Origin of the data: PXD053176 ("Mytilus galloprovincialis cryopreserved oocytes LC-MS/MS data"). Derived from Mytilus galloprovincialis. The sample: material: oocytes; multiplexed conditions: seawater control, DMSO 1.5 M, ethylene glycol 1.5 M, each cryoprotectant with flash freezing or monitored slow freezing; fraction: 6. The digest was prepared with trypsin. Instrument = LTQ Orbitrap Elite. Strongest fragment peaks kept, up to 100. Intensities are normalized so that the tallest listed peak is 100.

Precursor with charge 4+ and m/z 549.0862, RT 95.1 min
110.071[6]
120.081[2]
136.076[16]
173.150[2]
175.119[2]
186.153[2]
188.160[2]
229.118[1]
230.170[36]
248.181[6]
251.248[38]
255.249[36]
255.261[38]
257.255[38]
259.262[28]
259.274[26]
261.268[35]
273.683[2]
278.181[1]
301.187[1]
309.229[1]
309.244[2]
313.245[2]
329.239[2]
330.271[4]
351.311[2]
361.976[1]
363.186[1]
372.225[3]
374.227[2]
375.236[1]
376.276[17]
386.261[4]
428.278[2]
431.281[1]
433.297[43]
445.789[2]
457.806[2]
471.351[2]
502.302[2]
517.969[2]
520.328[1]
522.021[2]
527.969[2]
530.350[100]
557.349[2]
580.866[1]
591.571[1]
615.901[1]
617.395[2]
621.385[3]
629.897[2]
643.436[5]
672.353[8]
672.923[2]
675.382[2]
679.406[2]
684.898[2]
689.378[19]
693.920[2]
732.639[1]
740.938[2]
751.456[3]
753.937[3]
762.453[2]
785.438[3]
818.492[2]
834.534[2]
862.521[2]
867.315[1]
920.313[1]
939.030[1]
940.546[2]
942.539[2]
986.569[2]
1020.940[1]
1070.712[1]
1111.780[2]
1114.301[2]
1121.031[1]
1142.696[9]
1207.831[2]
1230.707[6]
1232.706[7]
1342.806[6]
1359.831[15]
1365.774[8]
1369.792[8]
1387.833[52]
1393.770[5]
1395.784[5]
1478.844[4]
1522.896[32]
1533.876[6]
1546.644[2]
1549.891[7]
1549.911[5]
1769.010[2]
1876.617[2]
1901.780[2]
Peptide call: (tmt)-SRTDIK(tmt)VEYLPGK(tmt)
Posterior probability: 99%
Intensity explained: 42% | Backbone bonds with an ion: 7 of 12 | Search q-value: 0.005 | Residues the ladder does not order: S1-D4, I5-V7
Annotation:
376.276	y1
433.297	y2
530.350	y3
643.436	y4
689.378	b4
629.897	b7++
1387.833	b8
672.353	b4-NH3
785.438	b5-NH3
1142.696	b6-NH3
621.385	b7-NH3++
1533.876	b9-NH3
1359.831	a8
136.076	imm Y
230.170	whole tag